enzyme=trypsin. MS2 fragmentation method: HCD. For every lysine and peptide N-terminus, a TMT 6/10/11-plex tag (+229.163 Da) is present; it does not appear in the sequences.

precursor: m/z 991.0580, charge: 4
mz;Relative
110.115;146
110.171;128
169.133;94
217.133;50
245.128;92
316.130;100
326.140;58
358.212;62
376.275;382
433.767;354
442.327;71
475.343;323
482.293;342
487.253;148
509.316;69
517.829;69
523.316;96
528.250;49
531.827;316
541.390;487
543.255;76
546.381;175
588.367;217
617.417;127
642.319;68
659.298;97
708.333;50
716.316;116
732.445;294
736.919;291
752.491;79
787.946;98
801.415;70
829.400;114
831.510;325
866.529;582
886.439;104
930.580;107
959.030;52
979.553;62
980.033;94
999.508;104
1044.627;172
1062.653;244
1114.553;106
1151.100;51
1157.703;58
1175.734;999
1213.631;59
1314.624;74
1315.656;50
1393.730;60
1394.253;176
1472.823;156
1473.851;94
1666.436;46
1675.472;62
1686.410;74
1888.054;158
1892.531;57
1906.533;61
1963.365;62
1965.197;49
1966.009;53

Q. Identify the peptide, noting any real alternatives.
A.
- LVVPNNPVIPFIEGDGIGIDVTPAM[Oxidation]INVVDAAVK | probable

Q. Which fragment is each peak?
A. 376.275 (y1) | 475.343 (y2) | 546.381 (y3) | 617.417 (y4) | 732.445 (y5) | 831.510 (y6) | 930.580 (y7) | 1044.627 (y8) | 1157.703 (y9) | 1472.823 (y12) | 736.919 (y12++) | 979.553 (y17++) | 1393.730 (y25++) | 442.327 (b2) | 541.390 (b3) | 752.491 (b5) | 866.529 (b6) | 1062.653 (b8) | 1175.734 (b9) | 358.212 (y5-NH3++) | 217.133 (internal-PF-CO) | 245.128 (internal-PF) | 316.130 (internal-PAM[Oxidation]) | 487.253 (internal-PFIE) | 543.255 (internal-PAM[Oxidation]IN) | 659.298 (internal-PFIEGD)

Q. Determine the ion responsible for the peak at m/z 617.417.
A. m/z 617.417 is assigned as y4, that is, the last 4 residues (AAVK), charge 1+.